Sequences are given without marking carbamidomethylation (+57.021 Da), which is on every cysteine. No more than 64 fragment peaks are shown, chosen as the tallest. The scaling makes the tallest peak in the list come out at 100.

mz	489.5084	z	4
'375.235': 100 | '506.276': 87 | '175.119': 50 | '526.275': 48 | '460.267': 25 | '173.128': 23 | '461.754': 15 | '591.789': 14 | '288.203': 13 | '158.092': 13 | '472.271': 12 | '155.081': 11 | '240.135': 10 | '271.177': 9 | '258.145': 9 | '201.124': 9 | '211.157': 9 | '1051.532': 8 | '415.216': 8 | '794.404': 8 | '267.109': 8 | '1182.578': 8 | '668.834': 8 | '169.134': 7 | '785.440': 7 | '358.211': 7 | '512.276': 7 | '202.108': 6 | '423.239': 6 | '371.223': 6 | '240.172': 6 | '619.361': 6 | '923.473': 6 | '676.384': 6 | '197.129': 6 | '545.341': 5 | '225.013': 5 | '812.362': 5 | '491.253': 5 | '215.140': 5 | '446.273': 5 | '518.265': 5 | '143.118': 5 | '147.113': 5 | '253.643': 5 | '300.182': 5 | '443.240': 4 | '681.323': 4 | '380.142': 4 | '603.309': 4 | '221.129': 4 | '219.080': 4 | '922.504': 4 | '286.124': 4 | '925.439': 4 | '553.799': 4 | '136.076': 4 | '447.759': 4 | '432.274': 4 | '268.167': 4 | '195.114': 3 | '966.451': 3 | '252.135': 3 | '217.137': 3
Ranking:
  KEITLAEHEMPGLMSIR: confident
Modifications: none | Formula: C84H143N23O26S2 | Calculated monoisotopic mass: 1954.0016 Da | Intensity explained: 74% | Bond coverage: 12 of 16 | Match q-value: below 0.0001 | Source protein: Adenosylhomocysteinase (ahcY, A0ABY6I9L0) | Taxon: Streptomyces peucetius | Measured neutral mass: 1954.004 Da | Order taken from the database: K1-E2, I3-T4, L5-E7
Peaks accounted for:
  155.081 int(PG)
  158.092 y1-17
  173.128 int(SI-28)
  175.119 y1
  197.129 int(IT-18)
  201.124 int(SI)
  215.140 int(IT)
  219.080 int(MS)
  240.135 b2-18
  253.643 y4^2+
  258.145 b2
  267.109 int(EH)
  268.167 int(PGL)
  271.177 y2-17
  286.124 int(MPG)
  288.203 y2
  358.211 y3-17
  375.235 y3
  415.216 int(TLAE)
  461.754 b8^2+
  472.271 b4
  506.276 y4
  526.275 b9^2+
  591.789 b10^2+
  619.361 y5
  668.834 b12^2+
  676.384 y6
  785.440 b7
  922.504 b8
  1051.532 b9
  1182.578 b10

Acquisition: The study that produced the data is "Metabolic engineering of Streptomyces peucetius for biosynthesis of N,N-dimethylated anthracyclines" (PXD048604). Organism of origin: Streptomyces peucetius subsp. caesius. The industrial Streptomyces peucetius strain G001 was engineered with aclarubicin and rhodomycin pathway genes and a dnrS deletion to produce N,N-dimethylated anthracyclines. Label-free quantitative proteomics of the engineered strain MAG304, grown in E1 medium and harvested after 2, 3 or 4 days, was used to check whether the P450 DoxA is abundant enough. Digested with trypsin. Mass spectrometer Q Exactive HF, fragmentation HCD.